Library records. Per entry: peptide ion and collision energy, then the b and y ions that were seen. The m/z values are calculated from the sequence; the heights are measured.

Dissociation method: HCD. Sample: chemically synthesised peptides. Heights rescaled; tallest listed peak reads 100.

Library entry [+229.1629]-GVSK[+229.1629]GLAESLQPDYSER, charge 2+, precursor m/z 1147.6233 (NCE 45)
554.257=100 (y4)
175.119=60 (y1)
287.192=48 (b1)
386.260=32 (b2)
600.871=19 (b8 2+)
473.292=18 (b3)
887.571=18 (b5)
766.337=15 (y6)
644.387=13 (b9 2+)
830.550=11 (b4)
391.194=10 (y3)
1094.511=8 (y9)
304.162=7 (y2)
1000.656=6 (b6)
1071.693=6 (b7)
1200.735=5 (b8)
669.284=4 (y5)
1287.767=4 (b9)
764.959=2 (b11 2+)
894.395=2 (y7)
1007.479=2 (y8)

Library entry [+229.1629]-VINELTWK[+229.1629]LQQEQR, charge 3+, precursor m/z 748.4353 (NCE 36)
303.178=100 (y2)
958.034=83 (y13 2+)
329.239=74 (b1)
721.942=71 (b8 2+)
685.408=67 (b4)
971.064=67 (b12 2+)
175.119=55 (y1)
1035.093=52 (b13 2+)
901.492=48 (y12 2+)
842.514=45 (b10 2+)
778.484=43 (b9 2+)
801.421=40 (y6)
779.949=38 (y10 2+)
798.492=36 (b5)
442.323=31 (b2)
906.543=31 (b11 2+)
672.883=26 (y8 2+)
899.540=26 (b6)
556.366=24 (b3)
688.337=24 (y5)
723.407=21 (y9 2+)
1445.806=19 (y9)
560.279=17 (y4)
1158.679=17 (y7)
1344.759=14 (y8)
432.220=10 (y3)
579.843=10 (y7 2+)
844.470=10 (y11 2+)
1085.619=7 (b7)
1558.890=7 (y10)

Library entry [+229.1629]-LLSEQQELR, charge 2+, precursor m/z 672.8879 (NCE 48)
175.119=100 (y1)
343.254=87 (b1)
288.203=74 (y2)
456.338=59 (b2)
543.370=44 (b3)
672.413=42 (b4)
800.472=21 (b5)
889.437=8 (y7)
417.246=7 (y3)
1002.521=7 (y8)
545.304=5 (y4)
802.405=4 (y6)
928.530=4 (b6)
273.156=2 (y4 2+)

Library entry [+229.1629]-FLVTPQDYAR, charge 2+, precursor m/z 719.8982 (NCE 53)
377.239=100 (b1)
175.119=70 (y1)
490.323=66 (b2)
409.219=38 (y3)
589.391=26 (b3)
246.156=10 (y2)
690.439=8 (b4)
749.358=4 (y6)
524.246=3 (y4)

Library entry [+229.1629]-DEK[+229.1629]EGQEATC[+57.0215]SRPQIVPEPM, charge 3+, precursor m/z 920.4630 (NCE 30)
247.111=100 (y2)
1144.091=14 (b16 2+)
1094.557=9 (b15 2+)
345.197=8 (b1)
637.835=8 (b7 2+)
1257.139=8 (b18 2+)
473.206=7 (y4)
573.314=5 (b6 2+)
480.774=4 (b4 2+)
673.354=4 (b8 2+)
150.058=3 (y1)
474.240=3 (b2)
723.877=3 (b9 2+)
925.459=3 (b12 2+)
509.284=2 (b5 2+)
572.275=2 (y5)
960.540=2 (b4)
1038.015=2 (b14 2+)
1143.575=2 (y18 2+)
376.154=1 (y3)
847.409=1 (b11 2+)
1192.618=1 (b17 2+)
1274.663=1 (b7)

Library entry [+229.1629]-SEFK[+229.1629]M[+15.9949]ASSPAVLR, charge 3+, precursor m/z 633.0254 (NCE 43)
175.119=100 (y1)
446.245=37 (b2)
555.361=22 (y5)
317.202=21 (b1)
475.789=20 (b4 2+)
800.462=16 (y8)
642.393=14 (y6)
593.313=12 (b3)
729.425=11 (y7)
288.203=10 (y2)
628.341=5 (b7 2+)
671.857=5 (b8 2+)
387.271=4 (y3)
458.309=3 (y4)
549.307=3 (b5 2+)
584.825=2 (b6 2+)
755.902=2 (b10 2+)
950.571=1 (b4)

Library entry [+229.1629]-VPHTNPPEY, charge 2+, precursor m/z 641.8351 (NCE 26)
505.229=100 (y4)
778.441=74 (b5)
438.250=17 (b6 2+)
551.298=14 (b8 2+)
389.724=12 (b5 2+)
329.239=8 (b1)
408.177=8 (y3)
664.398=8 (b4)
563.350=7 (b3)
619.272=3 (y5)
875.494=2 (b6)
954.432=2 (y8)

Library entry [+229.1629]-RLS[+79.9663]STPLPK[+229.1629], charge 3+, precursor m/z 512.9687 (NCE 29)
473.328=100 (y2)
683.465=67 (y4)
532.789=24 (b7 2+)
427.720=21 (b5 2+)
237.168=12 (y2 2+)
333.681=11 (b3 2+)
376.276=11 (y1)
586.413=5 (y3)
871.545=4 (y6)
342.236=3 (y4 2+)
784.513=3 (y5)
193.639=2 (b1 2+)
476.247=2 (b6 2+)
377.197=1 (b4 2+)
854.433=1 (b5)

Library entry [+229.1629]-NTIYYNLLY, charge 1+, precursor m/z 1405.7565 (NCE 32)
998.514=100 (b6)
721.408=89 (b4)
558.345=73 (b3)
1111.599=53 (b7)
445.261=51 (b2)
884.472=51 (b5)
1224.683=18 (b8)
344.213=15 (b1)

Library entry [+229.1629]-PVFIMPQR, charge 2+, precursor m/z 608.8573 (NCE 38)
175.119=100 (y1)
686.444=99 (b4)
573.360=82 (b3)
817.484=69 (b5)
426.291=42 (b2)
400.230=34 (y3)
791.423=30 (y6)
644.355=21 (y5)
531.271=17 (y4)
890.492=16 (y7)

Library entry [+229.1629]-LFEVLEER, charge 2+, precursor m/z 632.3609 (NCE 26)
304.162=100 (y2)
960.560=72 (b6)
175.119=36 (y1)
1089.603=22 (b7)
343.254=21 (b1)
921.468=21 (y7)
619.365=19 (b3)
718.434=18 (b4)
831.518=18 (b5)
645.357=14 (y5)
490.323=6 (b2)
774.399=4 (y6)
433.204=2 (y3)
546.288=2 (y4)

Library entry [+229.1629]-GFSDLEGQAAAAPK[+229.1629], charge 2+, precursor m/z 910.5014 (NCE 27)
473.328=100 (y2)
636.319=34 (b4)
544.366=25 (y3)
878.446=19 (b6)
1347.674=16 (b12)
615.403=14 (y4)
942.557=12 (y8)
686.440=11 (y5)
1276.637=11 (b11)
1134.563=10 (b9)
1184.684=10 (y10)
749.403=9 (b5)
757.477=9 (y6)
1063.526=9 (b8)
1205.600=8 (b10)
376.276=6 (y1)
434.260=6 (b2)
935.467=5 (b7)
287.192=4 (b1)
1071.600=4 (y9)
521.292=3 (b3)
885.536=2 (y7)
1386.743=1 (y12)

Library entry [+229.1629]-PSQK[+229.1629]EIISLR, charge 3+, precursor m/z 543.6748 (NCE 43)
514.811=100 (b5 2+)
175.119=97 (y1)
571.353=56 (b6 2+)
627.895=23 (b7 2+)
450.289=22 (b4 2+)
601.403=22 (y5)
671.411=22 (b8 2+)
727.953=15 (b9 2+)
375.235=12 (y3)
288.203=11 (y2)
542.314=10 (b3)
488.319=9 (y4)
730.446=8 (y6)
608.385=7 (y8 2+)
651.901=7 (y9 2+)
414.255=6 (b2)